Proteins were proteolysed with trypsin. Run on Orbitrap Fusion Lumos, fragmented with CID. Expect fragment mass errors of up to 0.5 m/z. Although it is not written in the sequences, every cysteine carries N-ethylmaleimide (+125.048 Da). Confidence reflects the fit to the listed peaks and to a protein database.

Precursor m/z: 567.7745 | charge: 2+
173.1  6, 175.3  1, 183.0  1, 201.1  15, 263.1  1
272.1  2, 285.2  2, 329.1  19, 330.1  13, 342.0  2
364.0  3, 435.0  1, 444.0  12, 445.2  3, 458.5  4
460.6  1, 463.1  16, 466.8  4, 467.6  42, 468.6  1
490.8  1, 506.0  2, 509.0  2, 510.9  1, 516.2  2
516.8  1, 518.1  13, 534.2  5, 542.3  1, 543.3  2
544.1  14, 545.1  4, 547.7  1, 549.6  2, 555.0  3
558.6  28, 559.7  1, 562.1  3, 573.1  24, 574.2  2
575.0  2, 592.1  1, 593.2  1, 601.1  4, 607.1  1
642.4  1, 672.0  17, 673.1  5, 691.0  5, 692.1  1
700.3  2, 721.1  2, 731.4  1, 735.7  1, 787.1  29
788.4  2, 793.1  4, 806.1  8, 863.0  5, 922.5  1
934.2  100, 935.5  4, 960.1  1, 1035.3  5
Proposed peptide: VTFDVEDGPR [0.99]
Matched intensity: 79% | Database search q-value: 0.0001 | Neutral mass: 1133.534 Da | Stretches of unproven order: P9-R10
What each peak is:
201.1 → b2
272.1 → y2
329.1 → y3
444.0 → y4
463.1 → b4
467.6 → y8++
518.1 → y9++
534.2 → a5
544.1 → b5-H2O
545.1 → b5-H2O isotope
555.0 → y5-H2O
558.6 → precursor-H2O++
562.1 → b5
573.1 → y5
574.2 → y5 isotope
672.0 → y6
691.0 → b6
692.1 → b6 isotope
787.1 → y7
806.1 → b7
934.2 → y8
1035.3 → y9